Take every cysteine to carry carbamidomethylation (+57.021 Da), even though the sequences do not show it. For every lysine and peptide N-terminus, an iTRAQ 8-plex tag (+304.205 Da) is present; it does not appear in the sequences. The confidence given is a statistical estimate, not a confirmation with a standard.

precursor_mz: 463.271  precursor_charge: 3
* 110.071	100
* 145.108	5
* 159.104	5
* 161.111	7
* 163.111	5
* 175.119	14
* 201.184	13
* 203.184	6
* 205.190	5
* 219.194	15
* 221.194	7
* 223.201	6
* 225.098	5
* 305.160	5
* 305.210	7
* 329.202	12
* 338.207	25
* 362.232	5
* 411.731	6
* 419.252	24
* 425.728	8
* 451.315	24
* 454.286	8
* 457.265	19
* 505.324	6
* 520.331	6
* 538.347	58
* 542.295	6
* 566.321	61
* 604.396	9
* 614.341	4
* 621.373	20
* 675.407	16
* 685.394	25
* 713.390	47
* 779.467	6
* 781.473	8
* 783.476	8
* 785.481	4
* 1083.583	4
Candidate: GGFFHSK - 0.99
Modifications: only the fixed ones | Molecular formula: C51[13C]14H98N16[15N]2O15 | Share of listed intensity explained: 71% | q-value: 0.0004 | From protein: SET domain-containing protein (PTTT1_LOCUS2480, A0A8J9RY90) | Organism: Phaeodactylum tricornutum | Precursor neutral mass: 1386.791 Da | Order not fixed by the main ion series: none
Explained peaks: 110.071 immonium H; 225.098 internal HS; 305.210 tag ion; 329.202 y3-H2O 2+; 338.207 y3 2+; 362.232 b1; 419.252 b2; 425.728 b5 2+; 451.315 y1; 457.265 p-H2O 3+; 520.331 y2-H2O; 538.347 y2; 566.321 b3; 675.407 y3; 685.394 a4; 713.390 b4

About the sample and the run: The origin of the sample is Phaeodactylum tricornutum. Recorded for this sample: material: cells. The digest was prepared with trypsin. Acquisition was done on LTQ Orbitrap Velos.